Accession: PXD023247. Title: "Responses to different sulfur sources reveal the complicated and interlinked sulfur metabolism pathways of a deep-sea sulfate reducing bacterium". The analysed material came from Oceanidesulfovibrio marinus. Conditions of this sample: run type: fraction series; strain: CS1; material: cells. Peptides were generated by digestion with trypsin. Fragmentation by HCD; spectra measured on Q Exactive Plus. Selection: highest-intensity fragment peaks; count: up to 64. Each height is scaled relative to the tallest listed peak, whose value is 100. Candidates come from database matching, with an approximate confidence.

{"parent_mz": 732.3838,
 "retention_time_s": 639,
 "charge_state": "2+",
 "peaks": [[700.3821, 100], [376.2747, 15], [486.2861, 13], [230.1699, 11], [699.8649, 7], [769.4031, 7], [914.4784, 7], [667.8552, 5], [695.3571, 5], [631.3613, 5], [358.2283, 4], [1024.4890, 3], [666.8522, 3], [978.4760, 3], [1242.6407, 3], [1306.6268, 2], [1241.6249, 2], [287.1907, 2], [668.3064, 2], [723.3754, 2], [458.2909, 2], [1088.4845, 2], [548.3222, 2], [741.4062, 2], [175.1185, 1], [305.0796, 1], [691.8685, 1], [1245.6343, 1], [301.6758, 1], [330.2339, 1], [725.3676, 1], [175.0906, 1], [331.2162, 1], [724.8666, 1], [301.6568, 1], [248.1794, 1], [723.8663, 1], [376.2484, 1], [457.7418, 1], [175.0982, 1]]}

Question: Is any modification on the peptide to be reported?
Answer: Yes. On the peptide: a TMT 6/10/11-plex tag on the N-terminus, oxidation on M7 and a TMT 6/10/11-plex tag on K10.

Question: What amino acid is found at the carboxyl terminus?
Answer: That is lysine (K).

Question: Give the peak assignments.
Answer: 376.2747: y1 +K(tmt) | 548.3222: y3 +GD | 695.3571: y4 +M(ox) | 978.4760: y7 +PAD | 287.1907: b1 +(tmt)-G | 358.2283: b2 +A | 486.2861: b3 +Q | 769.4031: b6 +PAD | 1088.4845: b9 +M(ox)GD | 631.3613: y4-CH4SO | 914.4784: y7-CH4SO | 1024.4890: b9-CH4SO | 330.2339: a2 | 458.2909: a3 | 741.4062: a6 | 700.3821: precursor-CH4SO++ | 723.3754: precursor-H2O++ | 723.8663: precursor-NH3++ | 230.1699: intact tag

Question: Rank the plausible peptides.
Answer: (tmt)-GAQPADM(ox)GDK(tmt)
How sure: 99%